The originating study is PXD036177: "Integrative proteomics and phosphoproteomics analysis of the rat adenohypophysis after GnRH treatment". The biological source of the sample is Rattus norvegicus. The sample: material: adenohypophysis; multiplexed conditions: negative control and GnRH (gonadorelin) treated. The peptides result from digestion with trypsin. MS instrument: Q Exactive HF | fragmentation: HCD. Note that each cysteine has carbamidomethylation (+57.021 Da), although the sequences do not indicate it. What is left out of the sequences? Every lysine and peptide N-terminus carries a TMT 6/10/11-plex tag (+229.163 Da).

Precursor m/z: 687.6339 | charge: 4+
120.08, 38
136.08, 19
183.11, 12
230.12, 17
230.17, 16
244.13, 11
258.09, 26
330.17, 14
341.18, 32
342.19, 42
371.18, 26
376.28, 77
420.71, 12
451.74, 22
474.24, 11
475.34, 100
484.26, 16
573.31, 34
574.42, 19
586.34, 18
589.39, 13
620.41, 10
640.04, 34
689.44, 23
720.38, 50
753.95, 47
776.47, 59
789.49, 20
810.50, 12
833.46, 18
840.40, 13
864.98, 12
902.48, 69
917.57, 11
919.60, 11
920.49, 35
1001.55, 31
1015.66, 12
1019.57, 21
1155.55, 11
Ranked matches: {"EDVFLSVPCILGQNGISDVVK": "99%"}
Calculated monoisotopic mass: 2746.4981 Da | Precursor error: +3.1 ppm | Intensity explained: 63% | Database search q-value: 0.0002 | Stretches of unproven order: E1-D2, P8-I16
Assignments: 376.28: y1+, 475.34: y2+, 574.42: y3+, 689.44: y4+, 776.47: y5+, 864.98: y14++, 474.24: b2+, 573.31: b3+, 720.38: b4+, 833.46: b5+, 920.49: b6+, 1019.57: b7+, 902.48: b6-H2O+, 1001.55: b7-H2O+, 258.09: PC internal, 371.18: PCI internal, 484.26: PCIL internal, 120.08: imm(F), 230.17: cleaved tag